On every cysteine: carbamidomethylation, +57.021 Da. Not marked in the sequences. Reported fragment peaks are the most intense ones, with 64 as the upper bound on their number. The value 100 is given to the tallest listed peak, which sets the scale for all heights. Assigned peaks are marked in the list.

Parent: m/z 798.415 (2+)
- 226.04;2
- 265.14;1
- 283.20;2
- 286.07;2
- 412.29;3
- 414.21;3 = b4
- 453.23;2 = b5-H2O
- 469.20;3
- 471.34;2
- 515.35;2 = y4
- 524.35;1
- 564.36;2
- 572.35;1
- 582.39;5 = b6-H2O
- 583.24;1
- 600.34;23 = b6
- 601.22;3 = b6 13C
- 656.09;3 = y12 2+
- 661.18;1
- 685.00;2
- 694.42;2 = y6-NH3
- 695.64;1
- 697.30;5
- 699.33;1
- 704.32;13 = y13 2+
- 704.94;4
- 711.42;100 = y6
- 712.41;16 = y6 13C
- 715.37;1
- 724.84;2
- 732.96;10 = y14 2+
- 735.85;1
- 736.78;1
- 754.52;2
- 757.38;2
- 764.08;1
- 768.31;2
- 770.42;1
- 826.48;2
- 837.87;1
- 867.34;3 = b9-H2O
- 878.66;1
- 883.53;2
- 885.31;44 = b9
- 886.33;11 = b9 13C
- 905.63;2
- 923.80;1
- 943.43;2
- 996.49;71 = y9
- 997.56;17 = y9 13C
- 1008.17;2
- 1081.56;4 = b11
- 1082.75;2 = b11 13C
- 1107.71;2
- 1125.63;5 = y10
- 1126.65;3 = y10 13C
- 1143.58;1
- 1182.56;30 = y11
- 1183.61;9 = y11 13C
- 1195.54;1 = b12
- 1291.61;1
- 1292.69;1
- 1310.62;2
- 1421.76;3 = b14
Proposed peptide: MGPKGEP(+15.99)GDPVNLLR [99%]
Modified residues: oxidation on P7
Molecular formula: C68H114N20O22S
Theoretical neutral mass: 1594.8137 Da
Explained intensity: 85%
Backbone bonds with an ion: 10 of 14
Source protein: Ficolin-3 (FCN3, O75636)
Taxon: Homo sapiens
Observed mass: 1594.815 Da

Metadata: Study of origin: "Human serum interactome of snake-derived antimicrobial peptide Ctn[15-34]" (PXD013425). Source species: Homo sapiens. Proteolysis was carried out with trypsin. Precursors were fragmented using CID; instrument: LTQ Orbitrap Velos. Fragment masses are of low resolution, good to about 0.5 m/z.